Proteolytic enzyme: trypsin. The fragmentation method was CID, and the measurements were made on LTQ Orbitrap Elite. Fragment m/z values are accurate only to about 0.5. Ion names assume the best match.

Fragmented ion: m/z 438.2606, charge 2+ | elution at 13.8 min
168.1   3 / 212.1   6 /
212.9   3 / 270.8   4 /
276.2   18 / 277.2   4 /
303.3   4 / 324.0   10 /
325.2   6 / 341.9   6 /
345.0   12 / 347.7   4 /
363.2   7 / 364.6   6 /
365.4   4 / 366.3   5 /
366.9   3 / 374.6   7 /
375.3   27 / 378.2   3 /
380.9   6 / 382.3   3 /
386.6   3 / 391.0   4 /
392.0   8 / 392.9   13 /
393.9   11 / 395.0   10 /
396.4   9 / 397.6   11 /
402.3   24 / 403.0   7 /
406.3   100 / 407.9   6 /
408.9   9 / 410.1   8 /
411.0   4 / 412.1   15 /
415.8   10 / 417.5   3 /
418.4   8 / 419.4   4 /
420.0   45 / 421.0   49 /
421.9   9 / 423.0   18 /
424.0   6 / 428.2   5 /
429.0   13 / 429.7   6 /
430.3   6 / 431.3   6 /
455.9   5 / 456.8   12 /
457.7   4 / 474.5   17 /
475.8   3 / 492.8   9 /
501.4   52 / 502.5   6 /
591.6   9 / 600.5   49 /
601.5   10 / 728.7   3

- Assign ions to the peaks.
  303.3 is y2, 402.3 is y3, 501.4 is y4, 600.5 is y5, 276.2 is b2, 375.3 is b3, 474.5 is b4, 502.5 is y4 isotope, 601.5 is y5 isotope

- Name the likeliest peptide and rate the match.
    M[+15.9949]KVVVQR | almost certain

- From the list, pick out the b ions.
  b2, b3 and b4.

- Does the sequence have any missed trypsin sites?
  Uncut after K2; total 1.